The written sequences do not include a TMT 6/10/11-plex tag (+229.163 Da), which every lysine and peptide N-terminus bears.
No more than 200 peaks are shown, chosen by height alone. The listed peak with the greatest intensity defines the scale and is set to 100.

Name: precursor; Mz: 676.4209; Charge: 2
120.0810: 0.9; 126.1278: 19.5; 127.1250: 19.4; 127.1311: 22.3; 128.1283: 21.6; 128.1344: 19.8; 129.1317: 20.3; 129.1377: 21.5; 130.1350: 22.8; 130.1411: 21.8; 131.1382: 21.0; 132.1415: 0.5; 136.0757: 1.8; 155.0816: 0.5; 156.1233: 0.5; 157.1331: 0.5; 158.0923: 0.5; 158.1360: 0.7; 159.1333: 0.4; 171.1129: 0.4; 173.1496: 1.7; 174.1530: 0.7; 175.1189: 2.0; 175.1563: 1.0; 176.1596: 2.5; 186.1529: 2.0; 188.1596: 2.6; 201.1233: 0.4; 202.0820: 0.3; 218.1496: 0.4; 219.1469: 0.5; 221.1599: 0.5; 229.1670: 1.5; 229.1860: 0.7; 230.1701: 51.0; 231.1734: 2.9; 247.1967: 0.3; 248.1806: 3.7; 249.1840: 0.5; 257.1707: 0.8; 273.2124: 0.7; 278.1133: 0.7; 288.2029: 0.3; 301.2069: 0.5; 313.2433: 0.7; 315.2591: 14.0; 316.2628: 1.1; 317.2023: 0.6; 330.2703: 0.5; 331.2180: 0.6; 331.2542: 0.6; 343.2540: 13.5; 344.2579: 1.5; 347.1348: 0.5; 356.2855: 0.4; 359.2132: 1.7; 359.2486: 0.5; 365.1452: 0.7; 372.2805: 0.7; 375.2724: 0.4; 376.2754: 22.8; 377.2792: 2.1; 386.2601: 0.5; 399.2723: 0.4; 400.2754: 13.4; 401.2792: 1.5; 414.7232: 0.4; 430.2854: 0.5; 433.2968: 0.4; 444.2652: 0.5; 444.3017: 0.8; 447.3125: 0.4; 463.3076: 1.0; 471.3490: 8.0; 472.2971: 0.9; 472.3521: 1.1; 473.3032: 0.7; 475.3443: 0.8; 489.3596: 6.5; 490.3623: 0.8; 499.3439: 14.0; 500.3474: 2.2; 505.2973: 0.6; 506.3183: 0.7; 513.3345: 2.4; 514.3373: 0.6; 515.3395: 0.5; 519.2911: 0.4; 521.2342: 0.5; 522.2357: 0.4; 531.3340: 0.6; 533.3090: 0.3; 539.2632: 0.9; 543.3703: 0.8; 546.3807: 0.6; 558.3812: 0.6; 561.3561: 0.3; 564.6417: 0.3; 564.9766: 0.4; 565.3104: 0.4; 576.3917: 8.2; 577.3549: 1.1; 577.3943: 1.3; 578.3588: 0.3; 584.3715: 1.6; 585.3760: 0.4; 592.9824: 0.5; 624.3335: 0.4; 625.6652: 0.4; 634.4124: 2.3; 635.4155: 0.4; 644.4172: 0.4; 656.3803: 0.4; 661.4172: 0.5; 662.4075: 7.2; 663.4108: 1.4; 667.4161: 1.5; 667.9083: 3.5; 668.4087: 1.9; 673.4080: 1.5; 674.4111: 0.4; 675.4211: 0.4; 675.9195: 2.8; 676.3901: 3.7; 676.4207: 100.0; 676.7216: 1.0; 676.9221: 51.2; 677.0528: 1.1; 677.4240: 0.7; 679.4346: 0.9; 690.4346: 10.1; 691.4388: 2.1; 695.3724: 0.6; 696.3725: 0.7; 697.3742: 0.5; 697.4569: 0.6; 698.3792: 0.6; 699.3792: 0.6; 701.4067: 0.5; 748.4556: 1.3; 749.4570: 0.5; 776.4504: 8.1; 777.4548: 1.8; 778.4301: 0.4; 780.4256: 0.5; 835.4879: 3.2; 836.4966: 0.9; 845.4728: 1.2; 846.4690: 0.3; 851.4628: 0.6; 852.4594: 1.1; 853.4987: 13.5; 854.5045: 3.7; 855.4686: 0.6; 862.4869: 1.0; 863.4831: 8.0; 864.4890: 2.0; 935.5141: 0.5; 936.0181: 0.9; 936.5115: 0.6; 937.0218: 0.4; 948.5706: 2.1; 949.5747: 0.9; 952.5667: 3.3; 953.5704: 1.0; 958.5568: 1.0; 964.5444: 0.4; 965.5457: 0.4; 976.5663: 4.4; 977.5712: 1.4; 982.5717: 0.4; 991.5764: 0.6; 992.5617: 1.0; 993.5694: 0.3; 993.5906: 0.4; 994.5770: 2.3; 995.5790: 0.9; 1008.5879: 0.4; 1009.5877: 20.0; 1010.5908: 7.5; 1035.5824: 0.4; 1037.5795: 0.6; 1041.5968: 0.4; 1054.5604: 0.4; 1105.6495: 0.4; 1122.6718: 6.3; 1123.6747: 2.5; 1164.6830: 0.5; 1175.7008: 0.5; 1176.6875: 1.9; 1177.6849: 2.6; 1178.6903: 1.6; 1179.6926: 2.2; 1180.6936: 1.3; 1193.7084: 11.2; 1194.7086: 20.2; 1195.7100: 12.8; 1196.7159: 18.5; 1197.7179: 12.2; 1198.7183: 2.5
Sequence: IGVYNSLK (confidence 99%)
PTMs: only the fixed ones
Explained intensity: 78%
Cleavages seen: 7 of 7
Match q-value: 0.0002
Protein match: Integrator complex subunit 3 (IntS3, Q7PLS8)
Measured neutral mass: 1350.827 Da
Order taken from the database: none
Annotated peaks:
- precursor++, 676.4207
- precursor++ 13C, 676.9221
- intact tag, 230.1701
- y1, 376.2754
- reporter ion, 130.1350
- reporter ion, 127.1311
- reporter ion, 130.1411
- reporter ion, 128.1283
- reporter ion, 129.1377
- reporter ion, 131.1382
- reporter ion, 129.1317
- y7, 1009.5877
- reporter ion, 128.1344
- reporter ion, 126.1278
- reporter ion, 127.1250
- b3, 499.3439
- a1, 315.2591
- b1, 343.2540
- y5, 853.4987
- b2, 400.2754
- y4, 690.4346
- y3, 576.3917
- b5, 776.4504
- b6, 863.4831
- a3, 471.3490
- y7 13C, 1010.5908
- b4, 662.4075
- y2, 489.3596
- b7, 976.5663
- y5 13C, 854.5045
- precursor-NH3++, 667.9083
- y6, 952.5667
- y5-H2O, 835.4879
- intact tag 13C, 231.1734
- a4, 634.4124
- b3 13C, 500.3474
- y1 13C, 377.2792
- y4 13C, 691.4388
- a7, 948.5706
- b6 13C, 864.4890
- precursor-NH3++ 13C, 668.4087
- b5 13C, 777.4548
- Imm-Y, 136.0757
- precursor-H2O++, 667.4161
- y4-NH3, 673.4080
- b1 13C, 344.2579
- b2 13C, 401.2792
- b7 13C, 977.5712
- b4 13C, 663.4108
- a5, 748.4556
- y3 13C, 577.3943
- b6-H2O, 845.4728
- a3 13C, 472.3521
- a1 13C, 316.2628
- y7-NH3, 992.5617
- y6 13C, 953.5704
- b7-H2O, 958.5568
- y5-H2O 13C, 836.4966
- a7 13C, 949.5747
- y2 13C, 490.3623
- int(YN), 278.1133
- a2, 372.2805
- precursor++ 13C2, 677.4240
- int(YNS), 365.1452
- y3-H2O, 558.3812
- y7++, 505.2973
- y7-H2O, 991.5764
- a5 13C, 749.4570
- y1-NH3, 359.2486
- int(YNS-H2O), 347.1348
- reporter ion 13C, 132.1415
- a4 13C, 635.4155
- y4-NH3 13C, 674.4111
- int(SL), 201.1233
- int(NS), 202.0820
- b6-H2O 13C, 846.4690
- y7-NH3 13C, 993.5694

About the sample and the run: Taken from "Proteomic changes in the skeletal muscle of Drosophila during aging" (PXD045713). Origin (species): Drosophila melanogaster. Sample conditions: run type: fraction series; strain: w1118; material: thorax (skeletal muscle), male; mixed conditions: age 1 week and 8 weeks; fraction: 12. Cleavage enzyme: trypsin. Instrument: Orbitrap Fusion, HCD.